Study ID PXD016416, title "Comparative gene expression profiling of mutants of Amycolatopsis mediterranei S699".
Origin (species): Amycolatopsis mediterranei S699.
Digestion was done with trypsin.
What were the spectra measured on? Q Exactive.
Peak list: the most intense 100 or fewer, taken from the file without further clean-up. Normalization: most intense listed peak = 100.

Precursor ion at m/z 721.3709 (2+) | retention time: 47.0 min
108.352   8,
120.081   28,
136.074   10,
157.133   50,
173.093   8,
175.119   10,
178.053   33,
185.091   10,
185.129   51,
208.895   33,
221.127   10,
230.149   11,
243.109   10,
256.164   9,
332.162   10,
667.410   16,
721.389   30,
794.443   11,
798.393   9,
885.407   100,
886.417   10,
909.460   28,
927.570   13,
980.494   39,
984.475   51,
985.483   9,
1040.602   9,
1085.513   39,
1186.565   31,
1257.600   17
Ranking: {"ALATTVSEEFAFR": 0.99}
Modifications: none
Elemental formula: C65H100N16O21
Calculated mass: 1440.7249 Da
Precursor error: +1.6 ppm
Share of listed intensity explained: 60%
Bond coverage: 7 of 12
Species: Amycolatopsis mediterranei
Precursor neutral mass: 1440.727 Da
Assigned peaks: 120.081 -> F immonium, 157.133 -> a2, 173.093 -> int AT, 175.119 -> y1, 185.129 -> b2, 256.164 -> b3, 798.393 -> y6, 885.407 -> y7, 886.417 -> y7 M+1, 984.475 -> y8, 985.483 -> y8 M+1, 1085.513 -> y9, 1186.565 -> y10, 1257.600 -> y11